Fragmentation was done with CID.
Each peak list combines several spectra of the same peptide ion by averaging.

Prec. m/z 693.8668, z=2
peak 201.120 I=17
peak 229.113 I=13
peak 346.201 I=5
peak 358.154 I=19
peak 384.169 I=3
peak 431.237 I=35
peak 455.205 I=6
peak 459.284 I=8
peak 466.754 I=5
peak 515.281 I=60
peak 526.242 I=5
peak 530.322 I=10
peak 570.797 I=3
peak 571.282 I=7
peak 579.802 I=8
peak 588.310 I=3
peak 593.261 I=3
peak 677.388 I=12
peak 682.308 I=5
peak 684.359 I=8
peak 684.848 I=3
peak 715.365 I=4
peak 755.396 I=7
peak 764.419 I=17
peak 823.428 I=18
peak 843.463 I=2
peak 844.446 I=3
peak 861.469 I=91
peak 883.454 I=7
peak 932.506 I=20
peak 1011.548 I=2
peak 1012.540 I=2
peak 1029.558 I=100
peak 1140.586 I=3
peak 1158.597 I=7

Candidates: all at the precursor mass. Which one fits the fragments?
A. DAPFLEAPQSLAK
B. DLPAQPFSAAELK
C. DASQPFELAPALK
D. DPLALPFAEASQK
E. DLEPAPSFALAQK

Best fit: E

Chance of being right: 0.99
Explained peaks: 201.120 = a2 | 229.113 = b2 | 346.201 = y3 | 358.154 = b3 | 431.237 = y8^2+ | 455.205 = b4 | 459.284 = y4 | 466.754 = y9^2+ | 515.281 = y10^2+ | 526.242 = b5 | 530.322 = y5 | 570.797 = y11-H2O^2+ | 571.282 = y11-NH3^2+ | 579.802 = y11^2+ | 677.388 = y6 | 684.848 = precursor-H2O^2+ | 764.419 = y7 | 843.463 = y8-H2O | 844.446 = y8-NH3 | 861.469 = y8 | 932.506 = y9 | 1011.548 = y10-H2O | 1012.540 = y10-NH3 | 1029.558 = y10 | 1140.586 = y11-H2O | 1158.597 = y11